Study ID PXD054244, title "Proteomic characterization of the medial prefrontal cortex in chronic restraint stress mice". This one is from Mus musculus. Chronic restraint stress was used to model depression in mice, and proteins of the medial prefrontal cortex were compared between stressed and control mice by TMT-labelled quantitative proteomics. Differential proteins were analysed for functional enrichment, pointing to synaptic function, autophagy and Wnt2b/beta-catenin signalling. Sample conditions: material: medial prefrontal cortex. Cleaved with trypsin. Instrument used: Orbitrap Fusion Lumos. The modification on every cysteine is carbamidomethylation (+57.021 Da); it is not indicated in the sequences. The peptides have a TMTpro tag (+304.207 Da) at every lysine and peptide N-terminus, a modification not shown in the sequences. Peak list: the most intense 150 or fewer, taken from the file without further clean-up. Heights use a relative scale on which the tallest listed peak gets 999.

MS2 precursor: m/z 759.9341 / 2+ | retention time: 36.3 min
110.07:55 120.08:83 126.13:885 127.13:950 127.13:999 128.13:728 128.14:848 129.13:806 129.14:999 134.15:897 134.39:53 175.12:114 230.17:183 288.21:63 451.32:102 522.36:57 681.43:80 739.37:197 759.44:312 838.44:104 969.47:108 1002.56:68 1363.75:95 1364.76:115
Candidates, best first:
1) SMESVMVK (strong)
Modifications: only the fixed ones
Elemental formula: C53[13C]14H117N11[15N]4O19S2
Monoisotopic mass: 1517.8443 Da
Mass error: +6.2 ppm
Explained intensity: 87%
Bond coverage: 4 of 7
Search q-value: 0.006
Protein match: DNA-directed RNA polymerase II subunit RPB1 (Polr2a, P08775)
Taxon: Mus musculus
Neutral mass: 1517.854 Da
Order not shown by the fragments: S1-S4
What each peak is: reporter (126.13), reporter (127.13), reporter (127.13), reporter (128.13), reporter (128.14), reporter (129.13), reporter (129.14), reporter (134.15), y1 (451.32), y3 (681.43), b4 (739.37), b5 (838.44), b6 (969.47)